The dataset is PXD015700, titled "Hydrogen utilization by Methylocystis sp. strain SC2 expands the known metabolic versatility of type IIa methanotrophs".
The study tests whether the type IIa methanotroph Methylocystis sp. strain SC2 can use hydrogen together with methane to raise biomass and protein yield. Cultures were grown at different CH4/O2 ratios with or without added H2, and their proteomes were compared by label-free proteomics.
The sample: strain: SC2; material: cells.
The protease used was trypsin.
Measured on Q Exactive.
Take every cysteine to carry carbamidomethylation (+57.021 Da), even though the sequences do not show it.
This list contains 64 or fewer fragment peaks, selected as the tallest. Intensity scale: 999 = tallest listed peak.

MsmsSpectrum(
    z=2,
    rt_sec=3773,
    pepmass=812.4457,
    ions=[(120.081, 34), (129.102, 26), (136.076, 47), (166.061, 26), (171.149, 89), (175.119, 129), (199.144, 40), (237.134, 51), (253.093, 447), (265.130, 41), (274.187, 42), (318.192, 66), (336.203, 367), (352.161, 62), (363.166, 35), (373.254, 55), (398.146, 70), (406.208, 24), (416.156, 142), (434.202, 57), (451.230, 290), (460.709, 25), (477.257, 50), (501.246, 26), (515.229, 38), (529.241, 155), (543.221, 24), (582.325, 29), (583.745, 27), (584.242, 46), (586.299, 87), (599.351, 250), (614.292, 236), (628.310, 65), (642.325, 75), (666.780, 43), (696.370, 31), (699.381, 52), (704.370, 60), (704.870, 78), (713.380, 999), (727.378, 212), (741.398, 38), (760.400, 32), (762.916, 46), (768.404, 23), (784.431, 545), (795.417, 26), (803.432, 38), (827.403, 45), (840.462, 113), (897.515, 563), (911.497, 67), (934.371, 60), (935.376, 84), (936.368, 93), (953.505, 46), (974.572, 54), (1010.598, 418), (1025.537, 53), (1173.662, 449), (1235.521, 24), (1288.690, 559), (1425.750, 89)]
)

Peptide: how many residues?
Its length is 14 residues.

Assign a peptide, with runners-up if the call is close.
- VVHDYLIANPEVVR (firm)

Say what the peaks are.
ion	m/z
y8	897.52
y11	1288.69
y7	784.43
y10	1173.66
int HD	253.09
y9	1010.60
b3	336.20
b4	451.23
y5	599.35
b5	614.29
b6	727.38
int HDYL	529.24
int HDY	416.16
y1	175.12
b7	840.46
y12	1425.75
a2	171.15
a5	586.30
y12-NH3++	704.87
b8	911.50
b3-H2O	318.19
int VHD	352.16
y12-H2O++	704.37
y3	373.25
b9	1025.54
a6	699.38
int VH	237.13
Y immonium	136.08
y13++	762.92
y2	274.19
b2	199.14
int VHDY	515.23
y6-NH3	696.37
y5-NH3	582.33